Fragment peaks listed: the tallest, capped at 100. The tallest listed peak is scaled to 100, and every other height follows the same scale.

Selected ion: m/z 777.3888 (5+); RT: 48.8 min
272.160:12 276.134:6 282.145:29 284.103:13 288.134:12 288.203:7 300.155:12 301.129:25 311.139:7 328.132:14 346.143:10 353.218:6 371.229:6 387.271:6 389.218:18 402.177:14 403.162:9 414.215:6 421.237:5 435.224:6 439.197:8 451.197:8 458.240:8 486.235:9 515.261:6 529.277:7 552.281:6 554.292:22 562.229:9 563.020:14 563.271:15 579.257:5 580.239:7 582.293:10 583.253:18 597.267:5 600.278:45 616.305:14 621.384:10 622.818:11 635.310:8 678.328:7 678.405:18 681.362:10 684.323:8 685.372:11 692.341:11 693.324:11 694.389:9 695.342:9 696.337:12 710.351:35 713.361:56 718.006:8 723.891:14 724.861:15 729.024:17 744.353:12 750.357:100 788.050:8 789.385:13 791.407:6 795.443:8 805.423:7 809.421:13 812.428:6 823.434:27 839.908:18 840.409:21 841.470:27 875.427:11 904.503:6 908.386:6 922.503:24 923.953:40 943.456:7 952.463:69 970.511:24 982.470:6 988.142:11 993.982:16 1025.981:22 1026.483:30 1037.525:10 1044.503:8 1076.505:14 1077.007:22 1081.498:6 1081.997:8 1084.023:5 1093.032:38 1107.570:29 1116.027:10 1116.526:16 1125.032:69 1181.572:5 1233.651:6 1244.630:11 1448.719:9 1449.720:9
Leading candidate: IQFYSALVPTTWNIPTM[+15.9949]GPATEGFHHEYGPHVIR (confident)
Mods: oxidation on M17; Formula: C180H260N46O49S; Error: +2.3 ppm; Backbone bonds with an ion: 23 of 33; Taxon: Methanothermobacter thermautotrophicus; Observed mass: 3881.908 Da
Matched peaks: 750.357 [y20(3+)], 952.463 [y17(2+)], 1125.032 [y20(2+)], 713.361 [int(PTTWNI)], 600.278 [int(PTTWN)], 923.953 [y16(2+)], 1093.032 [y20-64(2+)], 710.351 [b6], 1026.483 [y18(2+) iso1], 1107.570 [y9], 282.145 [int(PTT-18)], 823.434 [b7], 841.470 [y7], 301.129 [int(WN)], 922.503 [b8], 970.511 [y8], 554.292 [y9(2+)], 1025.981 [y18(2+)], 1077.007 [y19(2+) iso1], 840.409 [y14(2+) iso1], 839.908 [y14(2+)], 678.405 [y6], 389.218 [b3], 1116.526 [y20-17(2+)], 993.982 [y18-64(2+)], 724.861 [y12(2+)], 328.132 [int(PTM[+15.9949]-18)], 1076.505 [y19(2+)], 402.177 [int(TWN)], 616.305 [y16(3+)], 789.385 [y13(2+)], 300.155 [int(PTT)], 288.134 [int(TW)], 272.160 [int(SAL)], 692.341 [b6-18], 622.818 [y10(2+)], 875.427 [y15(2+)], 1244.630 [y10], 693.324 [b6-17], 1116.027 [y20-18(2+)], 621.384 [y5], 346.143 [int(PTM[+15.9949])], 486.235 [int(PTTW)], 403.162 [int(PTM[+15.9949]G)], 1449.720 [y12 iso1], 1448.719 [y12], 684.323 [y18(3+)], 1044.503 [y19-64(2+)], 718.006 [y19(3+)], 439.197 [int(QFY)], 788.050 [y21(3+)], 795.443 [a7], 635.310 [y17(3+)], 805.423 [b7-18], 943.456 [y17-18(2+)], 288.203 [y2], 311.139 [int(FY)], 371.229 [int(SALV)], 414.215 [int(WNI)], 276.134 [int(QF)], 552.281 [b4], 435.224 [int(YSAL)], 515.261 [int(TWNI)], 387.271 [y3], 1181.572 [y21(2+)], 421.237 [y7(2+)]

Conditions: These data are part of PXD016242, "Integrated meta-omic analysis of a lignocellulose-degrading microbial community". Recorded for this sample: organism: SEM1b microbial consortium (Ruminiclostridium thermocellum, Coprothermobacter proteolyticus, Methanothermobacter thermautotrophicus and others); material: cells from culture; medium: spruce cellulose medium; time: 23 h. For digestion, trypsin was used. Acquired on Q Exactive with HCD.